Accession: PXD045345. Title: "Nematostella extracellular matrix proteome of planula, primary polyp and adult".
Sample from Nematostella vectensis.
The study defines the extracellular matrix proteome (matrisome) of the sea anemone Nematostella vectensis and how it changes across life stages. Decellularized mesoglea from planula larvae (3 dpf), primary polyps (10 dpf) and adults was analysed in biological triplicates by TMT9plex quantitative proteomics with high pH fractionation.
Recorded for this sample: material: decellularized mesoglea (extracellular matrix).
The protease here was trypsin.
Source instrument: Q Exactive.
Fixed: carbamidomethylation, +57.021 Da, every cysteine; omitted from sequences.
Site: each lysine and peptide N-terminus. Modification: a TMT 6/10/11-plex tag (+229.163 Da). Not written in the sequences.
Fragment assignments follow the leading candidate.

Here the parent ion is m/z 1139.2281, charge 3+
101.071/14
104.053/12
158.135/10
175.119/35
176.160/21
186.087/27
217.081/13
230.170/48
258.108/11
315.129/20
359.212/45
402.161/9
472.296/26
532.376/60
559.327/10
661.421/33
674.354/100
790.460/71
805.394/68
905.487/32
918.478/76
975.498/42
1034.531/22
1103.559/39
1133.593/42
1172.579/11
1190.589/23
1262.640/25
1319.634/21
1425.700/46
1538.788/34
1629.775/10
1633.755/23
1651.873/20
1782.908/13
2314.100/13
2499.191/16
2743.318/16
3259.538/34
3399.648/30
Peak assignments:
- 175.119: y1 +R
- 532.376: y2 +K
- 661.421: y3 +E
- 790.460: y4 +E
- 905.487: y5 +D
- 1034.531: y6 +E
- 1133.593: y7 +V
- 1262.640: y8 +E
- 1425.700: y9 +Y
- 1538.788: y10 +L
- 1651.873: y11 +L
- 1782.908: y12 +M
- 359.212: b1 +E
- 472.296: b2 +L
- 559.327: b3 +S
- 674.354: b4 +D
- 805.394: b5 +M
- 918.478: b6 +L
- 975.498: b7 +G
- 1103.559: b8 +Q
- 1190.589: b9 +S
- 1319.634: b10 +E
- 1633.755: b13 +GQE
- 1172.579: b9-18
- 186.087: internal-GQ
- 217.081: internal-SE
- 258.108: internal-QE
- 315.129: internal-EGQ
- 402.161: internal-GQSE
- 101.071: immonium Q
- 104.053: immonium M
- 230.170: whole tag
Assignment: ELSDMLGQSEGQEMLLYEVEDEEKR, 0.99
Mass error: +1.4 ppm; Explained intensity: 88%; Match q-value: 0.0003